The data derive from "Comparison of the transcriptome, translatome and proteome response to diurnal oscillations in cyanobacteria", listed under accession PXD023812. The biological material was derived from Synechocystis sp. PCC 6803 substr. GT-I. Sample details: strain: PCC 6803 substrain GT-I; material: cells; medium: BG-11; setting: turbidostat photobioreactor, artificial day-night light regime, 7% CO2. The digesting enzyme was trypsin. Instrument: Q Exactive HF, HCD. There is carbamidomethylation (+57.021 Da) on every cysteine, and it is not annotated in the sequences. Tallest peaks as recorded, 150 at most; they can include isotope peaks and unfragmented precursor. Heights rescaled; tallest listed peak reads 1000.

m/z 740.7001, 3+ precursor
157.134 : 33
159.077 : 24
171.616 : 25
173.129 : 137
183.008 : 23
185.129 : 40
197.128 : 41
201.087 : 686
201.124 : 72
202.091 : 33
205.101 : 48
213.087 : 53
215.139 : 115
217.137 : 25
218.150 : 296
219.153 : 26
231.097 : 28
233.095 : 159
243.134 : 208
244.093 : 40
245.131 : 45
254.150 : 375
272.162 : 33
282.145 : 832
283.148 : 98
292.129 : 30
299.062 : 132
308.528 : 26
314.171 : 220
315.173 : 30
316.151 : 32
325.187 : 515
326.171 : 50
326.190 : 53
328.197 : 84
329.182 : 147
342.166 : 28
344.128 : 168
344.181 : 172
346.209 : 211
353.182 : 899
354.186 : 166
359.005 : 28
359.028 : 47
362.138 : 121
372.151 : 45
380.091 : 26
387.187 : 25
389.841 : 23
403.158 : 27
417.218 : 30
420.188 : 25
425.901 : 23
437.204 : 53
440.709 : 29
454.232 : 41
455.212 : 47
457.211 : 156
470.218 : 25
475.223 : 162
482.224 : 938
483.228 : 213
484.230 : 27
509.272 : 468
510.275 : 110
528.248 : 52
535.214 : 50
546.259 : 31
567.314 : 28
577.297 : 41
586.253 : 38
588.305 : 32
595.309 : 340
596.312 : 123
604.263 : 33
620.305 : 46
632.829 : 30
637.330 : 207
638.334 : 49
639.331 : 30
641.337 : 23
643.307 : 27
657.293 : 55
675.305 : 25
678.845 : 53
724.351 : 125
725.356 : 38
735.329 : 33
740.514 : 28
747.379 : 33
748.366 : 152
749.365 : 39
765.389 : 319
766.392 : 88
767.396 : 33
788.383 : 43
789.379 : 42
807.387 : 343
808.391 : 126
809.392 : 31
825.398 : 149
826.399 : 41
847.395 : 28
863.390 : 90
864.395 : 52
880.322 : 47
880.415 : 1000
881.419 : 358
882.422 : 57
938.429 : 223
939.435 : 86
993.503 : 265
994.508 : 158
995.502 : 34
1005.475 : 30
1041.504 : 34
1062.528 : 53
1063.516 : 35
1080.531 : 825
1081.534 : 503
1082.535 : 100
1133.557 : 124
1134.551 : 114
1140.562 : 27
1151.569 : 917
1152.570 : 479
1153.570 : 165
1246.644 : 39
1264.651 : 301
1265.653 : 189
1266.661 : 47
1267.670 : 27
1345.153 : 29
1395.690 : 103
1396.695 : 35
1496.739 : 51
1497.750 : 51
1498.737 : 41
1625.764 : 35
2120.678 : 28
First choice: (-17.03)-QGLAEIETMIASLDQQYQAK
ID confidence: high
Modified residues: cyclisation to pyroglutamate on the N-terminus | Calculated monoisotopic mass: 2219.0780 Da | Explained intensity: 91% | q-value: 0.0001 | Source protein: Slr1301 protein (slr1301, P72839) | Residues: 460-479 | Stretches of unproven order: Q1-L3, A19-K20
What each peak is: {"218.15": "y2", "346.21": "y3", "509.27": "y4", "637.33": "y5", "765.39": "y6", "880.42": "y7", "440.71": "y7²⁺", "993.50": "y8", "1080.53": "y9", "1151.57": "y10", "1264.65": "y11", "632.83": "y11²⁺", "1395.69": "y12", "1496.74": "y13", "282.15": "b3", "353.18": "b4", "482.22": "b5", "595.31": "b6", "724.35": "b7", "825.40": "b8", "1140.56": "b11", "201.12": "y2-NH3", "328.20": "y3-H2O", "329.18": "y3-NH3", "620.31": "y5-NH3", "748.37": "y6-NH3", "863.39": "y7-NH3", "1062.53": "y9-H2O", "1133.56": "y10-H2O", "1246.64": "y11-H2O", "577.30": "b6-H2O", "807.39": "b8-H2O", "938.43": "b9-H2O", "254.15": "a3", "325.19": "a4", "454.23": "a5", "567.31": "a6", "157.13": "internal LA-CO", "159.08": "internal AS", "185.13": "internal LA", "201.09": "internal AE", "205.10": "internal TM-CO", "213.09": "internal ET-H2O", "215.14": "internal EI-CO", "217.14": "internal MI-CO", "231.10": "internal ET", "233.10": "internal TM", "243.13": "internal EI", "244.09": "internal DQ", "245.13": "internal MI", "272.16": "internal IAS", "292.13": "internal QY", "314.17": "internal LAE", "316.15": "internal SLD", "326.17": "internal IET-H2O", "344.13": "internal ETM-H2O", "344.18": "internal IET", "362.14": "internal ETM", "372.15": "internal DQQ", "387.19": "internal ASLD", "417.22": "internal TMIA", "420.19": "internal QQY", "475.22": "internal IETM", "535.21": "internal DQQY", "202.09": "internal AE M+1", "219.15": "y2 M+1", "283.15": "b3 M+1", "315.17": "internal LAE M+1", "326.19": "a4 M+1", "354.19": "b4 M+1", "483.23": "b5 M+1", "484.23": "b5 M+2", "510.28": "y4 M+1", "596.31": "b6 M+1", "638.33": "y5 M+1", "725.36": "b7 M+1", "749.37": "y6-NH3 M+1", "766.39": "y6 M+1", "767.40": "y6 M+2", "808.39": "b8-H2O M+1", "809.39": "b8-H2O M+2", "826.40": "b8 M+1", "864.40": "y7-NH3 M+1", "881.42": "y7 M+1", "882.42": "y7 M+2", "939.44": "b9-H2O M+1", "994.51": "y8 M+1", "1081.53": "y9 M+1", "1082.54": "y9 M+2", "1134.55": "y10-H2O M+1", "1152.57": "y10 M+1", "1153.57": "y10 M+2", "1265.65": "y11 M+1", "1266.66": "y11 M+2", "1267.67": "y11 M+3", "1396.70": "y12 M+1", "1497.75": "y13 M+1"}